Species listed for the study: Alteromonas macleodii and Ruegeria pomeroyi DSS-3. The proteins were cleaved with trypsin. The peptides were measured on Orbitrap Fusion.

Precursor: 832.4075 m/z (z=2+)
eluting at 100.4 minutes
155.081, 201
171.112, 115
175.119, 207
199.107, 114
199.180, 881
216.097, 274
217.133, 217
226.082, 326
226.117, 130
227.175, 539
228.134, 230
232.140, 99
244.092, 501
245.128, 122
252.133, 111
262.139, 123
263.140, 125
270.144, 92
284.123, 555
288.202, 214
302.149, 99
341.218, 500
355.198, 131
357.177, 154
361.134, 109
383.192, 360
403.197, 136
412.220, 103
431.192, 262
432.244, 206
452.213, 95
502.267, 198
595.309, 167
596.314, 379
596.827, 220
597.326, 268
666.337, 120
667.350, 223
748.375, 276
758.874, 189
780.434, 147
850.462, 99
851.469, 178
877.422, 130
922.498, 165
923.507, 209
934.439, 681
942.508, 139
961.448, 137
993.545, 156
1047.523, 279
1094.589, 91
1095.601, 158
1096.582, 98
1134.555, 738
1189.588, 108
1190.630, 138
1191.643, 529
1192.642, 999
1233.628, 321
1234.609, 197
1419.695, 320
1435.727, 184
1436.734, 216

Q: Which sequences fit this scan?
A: {"FPGEVSLGEGTMNLGR": "99%"}

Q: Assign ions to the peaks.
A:
175.119  y1
232.140  y2
748.375  y7
877.422  y8
934.439  y9
1047.523  y10
1134.555  y11
1233.628  y12
1419.695  y14
758.874  y15^2+
245.128  b2
302.149  b3
431.192  b4
217.133  a2
403.197  a4
226.082  internal-GEG-H2O
244.092  internal-GEG
284.123  internal-PGE
357.177  internal-LGEG
383.192  internal-PGEV

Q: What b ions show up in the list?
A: b2, b3 and b4.

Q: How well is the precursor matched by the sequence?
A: The deviation from the calculated m/z of 832.4091 is -1.9 ppm.